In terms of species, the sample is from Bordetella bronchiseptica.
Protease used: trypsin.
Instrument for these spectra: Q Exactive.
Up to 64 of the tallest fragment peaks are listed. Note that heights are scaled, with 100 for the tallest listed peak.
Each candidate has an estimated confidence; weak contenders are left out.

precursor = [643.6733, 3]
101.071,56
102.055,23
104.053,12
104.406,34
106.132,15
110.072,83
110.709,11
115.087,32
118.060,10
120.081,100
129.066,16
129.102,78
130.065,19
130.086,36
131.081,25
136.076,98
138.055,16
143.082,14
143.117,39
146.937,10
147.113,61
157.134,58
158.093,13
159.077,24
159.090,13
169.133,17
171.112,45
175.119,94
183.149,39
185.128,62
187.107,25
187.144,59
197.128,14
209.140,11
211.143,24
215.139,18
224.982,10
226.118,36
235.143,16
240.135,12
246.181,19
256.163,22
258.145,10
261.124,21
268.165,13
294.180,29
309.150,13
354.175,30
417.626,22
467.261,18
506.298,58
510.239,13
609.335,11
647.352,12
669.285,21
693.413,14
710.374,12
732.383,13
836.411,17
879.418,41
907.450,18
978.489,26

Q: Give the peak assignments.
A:
mz,ion
147.113,y1
246.181,y2
506.298,y4
836.411,y7
907.450,y8
978.489,y9
185.128,b2
256.163,b3
710.374,b8
129.102,y1-H2O
130.086,y1-NH3
467.261,b6-H2O
157.134,a2
354.175,int(PQQ)
609.335,int(PQQLAA)
101.071,imm. Q
136.076,imm. Y

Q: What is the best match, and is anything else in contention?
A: LAAAGTPQQLAASQDPYVK, very strong, 99%

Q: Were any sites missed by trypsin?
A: No missed cleavages.